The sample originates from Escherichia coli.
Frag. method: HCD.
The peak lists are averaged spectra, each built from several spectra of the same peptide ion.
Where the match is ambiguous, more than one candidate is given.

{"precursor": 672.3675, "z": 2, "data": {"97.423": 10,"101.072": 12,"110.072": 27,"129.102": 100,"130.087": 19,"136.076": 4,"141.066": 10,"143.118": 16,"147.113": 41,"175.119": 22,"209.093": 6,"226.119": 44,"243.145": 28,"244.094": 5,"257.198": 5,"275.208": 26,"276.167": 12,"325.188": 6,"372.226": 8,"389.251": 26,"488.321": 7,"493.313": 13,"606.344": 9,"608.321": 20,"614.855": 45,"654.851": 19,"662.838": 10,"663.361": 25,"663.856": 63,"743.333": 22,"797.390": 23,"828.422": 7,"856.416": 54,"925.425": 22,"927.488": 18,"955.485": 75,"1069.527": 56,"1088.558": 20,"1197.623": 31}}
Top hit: DQDREVLVNKK 99%
Formula: C56H98N18O20 | Calculated mass: 1342.7205 Da | Bond coverage: 8 of 10 | From protein: Phosphotransferase RcsD (rcsD, P39838) | Protein positions: 437-447 | Residues whose order the peaks leave open: R4-V6
Peak labels:
m/z 101.072: immonium Q
m/z 129.102: y1-H2O
m/z 130.087: y1-NH3
m/z 147.113: y1
m/z 243.145: NK internal
m/z 244.094: b2
m/z 257.198: y2-H2O
m/z 275.208: y2
m/z 372.226: y3-NH3
m/z 389.251: y3
m/z 488.321: y4
m/z 493.313: y8++
m/z 606.344: y10-NH3++
m/z 614.855: y10++
m/z 663.361: parent-H2O++
m/z 663.856: parent-NH3++
m/z 743.333: b6
m/z 828.422: a7
m/z 856.416: b7
m/z 927.488: a8
m/z 955.485: b8
m/z 1069.527: b9
m/z 1197.623: b10